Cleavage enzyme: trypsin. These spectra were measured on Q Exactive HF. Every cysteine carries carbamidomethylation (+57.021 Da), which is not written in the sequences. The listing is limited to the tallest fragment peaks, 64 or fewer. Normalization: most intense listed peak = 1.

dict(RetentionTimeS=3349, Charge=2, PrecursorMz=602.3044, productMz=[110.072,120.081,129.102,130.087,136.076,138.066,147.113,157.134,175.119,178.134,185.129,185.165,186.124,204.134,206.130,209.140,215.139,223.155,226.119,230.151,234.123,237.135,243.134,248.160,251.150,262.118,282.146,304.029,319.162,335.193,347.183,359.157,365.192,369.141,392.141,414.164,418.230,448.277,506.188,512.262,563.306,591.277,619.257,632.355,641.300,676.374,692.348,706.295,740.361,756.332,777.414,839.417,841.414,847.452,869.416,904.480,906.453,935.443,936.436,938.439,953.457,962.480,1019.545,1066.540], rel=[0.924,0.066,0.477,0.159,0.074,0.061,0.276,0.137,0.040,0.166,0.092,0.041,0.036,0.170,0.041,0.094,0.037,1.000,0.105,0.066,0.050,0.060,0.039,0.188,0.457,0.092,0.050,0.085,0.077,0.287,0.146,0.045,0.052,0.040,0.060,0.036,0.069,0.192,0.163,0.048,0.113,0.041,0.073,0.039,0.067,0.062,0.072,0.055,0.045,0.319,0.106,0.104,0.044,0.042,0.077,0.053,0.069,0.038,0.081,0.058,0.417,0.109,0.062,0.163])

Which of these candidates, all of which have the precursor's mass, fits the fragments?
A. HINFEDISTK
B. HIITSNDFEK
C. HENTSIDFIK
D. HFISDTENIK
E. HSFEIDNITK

Option A. The b and y ions that match come to 15 for A, 4 for B, 2 for C, 2 for D and 3 for E.

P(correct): 99%
Peak annotations: [(110.072, "Imm-H"), (120.081, "Imm-F"), (129.102, "y(1)-18"), (130.087, "y(1)-17"), (147.113, "y(1)"), (223.155, "a(2)"), (230.151, "y(2)-18"), (234.123, "internal NF-28"), (248.160, "y(2)"), (251.150, "b(2)"), (262.118, "internal NF"), (335.193, "y(3)"), (347.183, "b(3)-18"), (365.192, "b(3)"), (448.277, "y(4)"), (506.188, "internal NFED"), (512.262, "b(4)"), (563.306, "y(5)"), (641.300, "b(5)"), (692.348, "y(6)"), (756.332, "b(6)"), (839.417, "y(7)"), (869.416, "b(7)"), (935.443, "y(8)-18"), (936.436, "y(8)-17"), (938.439, "b(8)-18"), (953.457, "y(8)"), (1066.540, "y(9)")]